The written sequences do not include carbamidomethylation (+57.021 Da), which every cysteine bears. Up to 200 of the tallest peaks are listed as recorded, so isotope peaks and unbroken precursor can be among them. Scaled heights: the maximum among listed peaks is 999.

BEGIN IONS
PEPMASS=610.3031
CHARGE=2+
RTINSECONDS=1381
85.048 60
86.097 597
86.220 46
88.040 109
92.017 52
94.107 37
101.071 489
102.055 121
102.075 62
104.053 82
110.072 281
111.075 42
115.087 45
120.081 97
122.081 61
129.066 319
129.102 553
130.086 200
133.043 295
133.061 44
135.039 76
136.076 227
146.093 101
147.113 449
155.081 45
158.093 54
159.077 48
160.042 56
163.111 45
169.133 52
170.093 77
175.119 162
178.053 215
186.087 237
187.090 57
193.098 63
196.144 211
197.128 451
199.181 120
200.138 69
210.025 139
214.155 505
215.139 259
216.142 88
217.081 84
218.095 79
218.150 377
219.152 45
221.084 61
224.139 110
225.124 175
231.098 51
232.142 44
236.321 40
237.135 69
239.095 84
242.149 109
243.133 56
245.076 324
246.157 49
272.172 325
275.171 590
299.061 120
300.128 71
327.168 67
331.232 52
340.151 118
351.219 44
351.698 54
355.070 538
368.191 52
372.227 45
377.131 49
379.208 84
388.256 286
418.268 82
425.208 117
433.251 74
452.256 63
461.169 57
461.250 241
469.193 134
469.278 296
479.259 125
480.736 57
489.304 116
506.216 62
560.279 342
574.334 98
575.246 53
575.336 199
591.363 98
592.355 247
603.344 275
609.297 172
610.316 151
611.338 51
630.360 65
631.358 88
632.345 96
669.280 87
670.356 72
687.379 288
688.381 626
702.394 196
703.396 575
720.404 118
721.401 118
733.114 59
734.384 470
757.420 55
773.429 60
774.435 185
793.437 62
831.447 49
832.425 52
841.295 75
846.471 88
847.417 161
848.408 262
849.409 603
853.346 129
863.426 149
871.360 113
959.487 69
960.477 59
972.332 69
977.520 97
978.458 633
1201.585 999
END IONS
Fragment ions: 86.097 [immonium L/I]; 88.040 [immonium D]; 101.071 [a1]; 102.055 [immonium E]; 102.075 [a1 isotope]; 104.053 [immonium M]; 129.102 [y1-H2O]; 130.086 [y1-NH3]; 147.113 [y1]; 200.138 [y2-H2O]; 214.155 [a2]; 218.150 [y2]; 219.152 [y2 isotope]; 224.139 [b2-H2O]; 225.124 [b2-NH3]; 242.149 [b2]; 331.232 [y3]; 340.151 [b3-NH3]; 418.268 [y4]; 469.193 [b4-NH3]; 489.304 [y5]; 603.344 [y6]; 734.384 [y7]; 863.426 [y8]; 871.360 [b8-H2O]; 978.458 [y9]
Call: QIDEMNASIAK, 0.99
Modified residues: none; Elemental formula: C50H86N14O19S; Precursor mass error: +0.2 ppm; Share of listed intensity explained: 29%; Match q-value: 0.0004; Measured neutral mass: 1218.592 Da

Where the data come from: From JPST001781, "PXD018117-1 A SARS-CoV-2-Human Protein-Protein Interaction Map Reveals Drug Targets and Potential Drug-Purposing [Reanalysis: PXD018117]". Digestion was done with trypsin. Measured on Q Exactive Plus.